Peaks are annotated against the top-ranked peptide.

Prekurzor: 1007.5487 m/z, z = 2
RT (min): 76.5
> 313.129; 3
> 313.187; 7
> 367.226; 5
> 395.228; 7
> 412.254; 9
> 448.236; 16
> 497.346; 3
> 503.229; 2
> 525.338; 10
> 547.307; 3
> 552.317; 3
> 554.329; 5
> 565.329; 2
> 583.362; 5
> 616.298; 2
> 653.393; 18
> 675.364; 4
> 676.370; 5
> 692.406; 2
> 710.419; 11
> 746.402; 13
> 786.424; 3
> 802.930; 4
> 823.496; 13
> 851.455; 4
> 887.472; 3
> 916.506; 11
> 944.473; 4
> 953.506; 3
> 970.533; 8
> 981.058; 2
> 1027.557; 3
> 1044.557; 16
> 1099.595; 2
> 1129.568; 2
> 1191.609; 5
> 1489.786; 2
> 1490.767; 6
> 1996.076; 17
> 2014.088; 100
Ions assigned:
  448.236 y4
  547.307 y5 +V
  675.364 y6 +Q
  746.402 y7 +A
  916.506 y9 +GI
  1044.557 y11 +GA
  1191.609 y12 +M[Oxidation]
  1489.786 y16
  851.455 y18^2 +VL
  313.187 b3 +QLA
  412.254 b4 +V
  525.338 b5 +L
  653.393 b7 +GA
  710.419 b8 +G
  823.496 b9 +L
  970.533 b10 +M[Oxidation]
  1027.557 b11 +G
  395.228 b4-NH3
  565.329 b6-NH3
  692.406 b8-H2O
  953.506 b10-NH3
  497.346 a5
  2014.088 p
Suggested sequence: QLAVLGAGLM[Oxidation]GAGIAQVSVDK
Estimated confidence: very strong, 99%
Calculated mass: 2013.0929 Da | Precursor error: -5.0 ppm | Matched intensity: 79% | Bond coverage: 13 of 20 | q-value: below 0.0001 | Taxon: Bos taurus | Measured neutral mass: 2013.083 Da | Order taken from the database: Q1-A3, G6-A7, G13-I14, S18-K21

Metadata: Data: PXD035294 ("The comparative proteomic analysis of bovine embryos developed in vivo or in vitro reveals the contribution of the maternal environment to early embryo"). Origin (species): Bos taurus. Protein cleavage by trypsin. The mass spectrometer used for acquisition was timsTOF.